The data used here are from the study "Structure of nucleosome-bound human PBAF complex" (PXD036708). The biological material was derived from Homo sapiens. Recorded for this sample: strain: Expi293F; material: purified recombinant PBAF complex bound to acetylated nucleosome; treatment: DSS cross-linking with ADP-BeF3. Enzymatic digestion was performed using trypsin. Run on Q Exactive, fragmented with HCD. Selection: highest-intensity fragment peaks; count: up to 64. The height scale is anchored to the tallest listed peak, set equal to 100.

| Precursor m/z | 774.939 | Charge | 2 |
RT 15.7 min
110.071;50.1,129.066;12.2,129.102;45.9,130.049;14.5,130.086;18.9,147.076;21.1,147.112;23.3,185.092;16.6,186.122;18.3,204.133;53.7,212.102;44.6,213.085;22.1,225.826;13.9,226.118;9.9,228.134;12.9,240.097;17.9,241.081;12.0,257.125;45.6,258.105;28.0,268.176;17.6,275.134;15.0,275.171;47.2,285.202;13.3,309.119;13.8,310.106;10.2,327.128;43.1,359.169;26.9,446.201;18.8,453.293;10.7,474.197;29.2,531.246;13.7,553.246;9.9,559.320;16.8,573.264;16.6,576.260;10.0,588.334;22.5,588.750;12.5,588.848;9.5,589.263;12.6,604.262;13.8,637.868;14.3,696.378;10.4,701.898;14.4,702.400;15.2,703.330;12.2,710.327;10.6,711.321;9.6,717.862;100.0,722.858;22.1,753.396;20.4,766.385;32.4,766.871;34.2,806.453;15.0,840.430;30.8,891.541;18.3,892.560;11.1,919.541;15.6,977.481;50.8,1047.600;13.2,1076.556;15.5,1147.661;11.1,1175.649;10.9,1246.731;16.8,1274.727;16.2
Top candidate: KRPAPQQIQQVQQ (prob. 90%)
Modifications: none
Elemental formula: C66H113N23O20
Share of listed intensity explained: 25%
Bonds covered: 8 of 12
From protein: SWI/SNF-related matrix-associated actin-dependent regulator of chromatin subfamily D member 1 (SMARCD1, Q96GM5)
Protein positions: 101-113
Protein's organism: Homo sapiens
Interpreted peaks:
257.125 → y2-H2O
258.105 → y2-NH3
588.334 → b10 2+
147.076 → y1
268.176 → b2-NH3
1246.731 → a11
1274.727 → b11
919.541 → b8
702.400 → b12 2+ isotope
275.134 → y2
806.453 → b7
130.049 → y1-NH3
701.898 → b12 2+
637.868 → b11 2+
285.202 → b2
1047.600 → b9
129.066 → y1-H2O
1147.661 → a10
1175.649 → b10
453.293 → b4